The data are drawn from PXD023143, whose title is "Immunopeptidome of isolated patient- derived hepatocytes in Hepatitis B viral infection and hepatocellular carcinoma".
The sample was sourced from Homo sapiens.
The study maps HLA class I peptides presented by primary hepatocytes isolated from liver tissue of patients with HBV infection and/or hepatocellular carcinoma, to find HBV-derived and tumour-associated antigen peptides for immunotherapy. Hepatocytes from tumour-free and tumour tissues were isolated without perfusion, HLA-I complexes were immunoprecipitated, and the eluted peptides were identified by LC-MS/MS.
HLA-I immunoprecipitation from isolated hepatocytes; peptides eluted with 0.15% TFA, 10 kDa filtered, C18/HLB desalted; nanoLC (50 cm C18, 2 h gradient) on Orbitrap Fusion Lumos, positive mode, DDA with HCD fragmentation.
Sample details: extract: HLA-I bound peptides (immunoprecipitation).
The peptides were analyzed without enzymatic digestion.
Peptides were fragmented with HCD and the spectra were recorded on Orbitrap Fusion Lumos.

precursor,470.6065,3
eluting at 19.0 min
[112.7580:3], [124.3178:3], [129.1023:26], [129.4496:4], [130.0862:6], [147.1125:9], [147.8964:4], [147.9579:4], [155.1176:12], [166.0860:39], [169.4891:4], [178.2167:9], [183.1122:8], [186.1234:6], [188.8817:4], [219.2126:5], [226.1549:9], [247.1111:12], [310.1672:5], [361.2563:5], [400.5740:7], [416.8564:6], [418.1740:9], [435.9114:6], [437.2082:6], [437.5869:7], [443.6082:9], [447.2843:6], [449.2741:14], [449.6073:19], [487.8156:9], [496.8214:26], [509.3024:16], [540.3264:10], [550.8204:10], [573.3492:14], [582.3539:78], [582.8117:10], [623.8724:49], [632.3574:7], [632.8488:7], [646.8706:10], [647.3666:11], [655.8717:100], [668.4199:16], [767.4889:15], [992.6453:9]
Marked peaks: y1+ 147.1125, y5+ 540.3264, y6+ 668.4199, y7+ 767.4889, y9+ 992.6453, y9++ 496.8214, y11++ 582.3539, y12++ 655.8717, y12+++ 437.5869, b2+ 247.1111, b4+ 418.1740, b12++ 632.3574, y1-H2O+ 129.1023, y1-NH3+ 130.0862, y12-CH4SO++ 623.8724, b2-CH4SO+ 183.1122, p-CH4SO+++ 449.2741, int GK 186.1234, int PK 226.1549, p-CH4SO+++ isotope 449.6073
Interpretation: VM[Oxidation]GNPKVKAHGKK (0.99)
Modified residues: oxidation on M2 | Elemental formula: C61H108N20O16S | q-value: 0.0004 | Observed mass: 1408.798 Da